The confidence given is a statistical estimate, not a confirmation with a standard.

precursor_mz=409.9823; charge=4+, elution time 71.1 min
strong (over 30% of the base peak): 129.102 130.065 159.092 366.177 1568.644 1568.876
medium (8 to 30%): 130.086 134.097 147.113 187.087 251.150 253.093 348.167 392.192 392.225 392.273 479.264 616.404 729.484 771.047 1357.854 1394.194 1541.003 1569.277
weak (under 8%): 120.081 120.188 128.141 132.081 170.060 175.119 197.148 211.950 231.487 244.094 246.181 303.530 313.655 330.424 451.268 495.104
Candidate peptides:
1. IHDLWNELKEIVK | 99%
Monoisotopic mass: 1635.8984 Da; Matched intensity: 45%; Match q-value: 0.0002; Protein: Spectrin beta chain (A0A3Q0KNV9); Species: Schistosoma mansoni; Precursor neutral mass: 1635.900 Da; Residues whose order the peaks leave open: I1-H2, W5-E7, K9-I11
Assigned peaks:
| m/z | ion |
|---|---|
| 129.102 | y(1)-H2O |
| 130.086 | y(1)-NH3 |
| 147.113 | y(1) |
| 159.092 | immonium W |
| 246.181 | y(2) |
| 251.150 | b(2) |
| 348.167 | b(3)-H2O |
| 366.177 | b(3) |
| 451.268 | a(4) |
| 479.264 | b(4) |
| 616.404 | y(5) |
| 729.484 | y(6) |

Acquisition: In terms of species, the sample is from Schistosoma mansoni. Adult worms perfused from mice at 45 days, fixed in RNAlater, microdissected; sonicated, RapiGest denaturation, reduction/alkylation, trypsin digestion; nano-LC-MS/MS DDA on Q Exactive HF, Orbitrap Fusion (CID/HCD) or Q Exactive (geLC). Experimental condition: material: esophageal fragment; time: adult, 45 days after mouse infection. Proteins were cut into peptides with trypsin.